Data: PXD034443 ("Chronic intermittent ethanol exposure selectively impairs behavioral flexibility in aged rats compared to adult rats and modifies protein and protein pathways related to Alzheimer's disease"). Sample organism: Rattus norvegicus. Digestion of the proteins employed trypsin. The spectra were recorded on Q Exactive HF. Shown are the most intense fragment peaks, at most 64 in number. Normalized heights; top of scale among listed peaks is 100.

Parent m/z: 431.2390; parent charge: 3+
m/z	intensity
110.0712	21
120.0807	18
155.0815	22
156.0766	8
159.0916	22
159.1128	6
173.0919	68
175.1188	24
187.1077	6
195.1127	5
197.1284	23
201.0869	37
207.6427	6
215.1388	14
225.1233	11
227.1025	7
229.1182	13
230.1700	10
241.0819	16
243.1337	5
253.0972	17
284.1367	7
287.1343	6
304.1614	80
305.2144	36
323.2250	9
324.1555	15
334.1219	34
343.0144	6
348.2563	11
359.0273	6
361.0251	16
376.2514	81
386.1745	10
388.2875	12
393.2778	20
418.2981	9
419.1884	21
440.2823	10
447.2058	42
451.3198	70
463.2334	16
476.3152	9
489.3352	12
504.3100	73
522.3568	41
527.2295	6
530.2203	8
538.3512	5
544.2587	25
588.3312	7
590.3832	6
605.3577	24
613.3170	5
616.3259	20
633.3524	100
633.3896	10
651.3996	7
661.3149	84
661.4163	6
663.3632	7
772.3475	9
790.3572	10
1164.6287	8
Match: WM[Oxidation]IPPEAK[TMTpro]
P(correct): 0.50
Lower-ranked matches: W[Oxidation]MIPPEAK[TMTpro] 0.45
Positional isomers that this scan does not fully resolve.
Organism: Rattus norvegicus
Observed mass: 1290.695 Da
Peak assignments (best match): Imm-W = 159.0916, tag ion = 305.2144, b2 = 334.1219, b3 = 447.2058, y1 = 451.3198, y2 = 522.3568, b4 = 544.2587, y3-H2O = 633.3896, y3 = 651.3996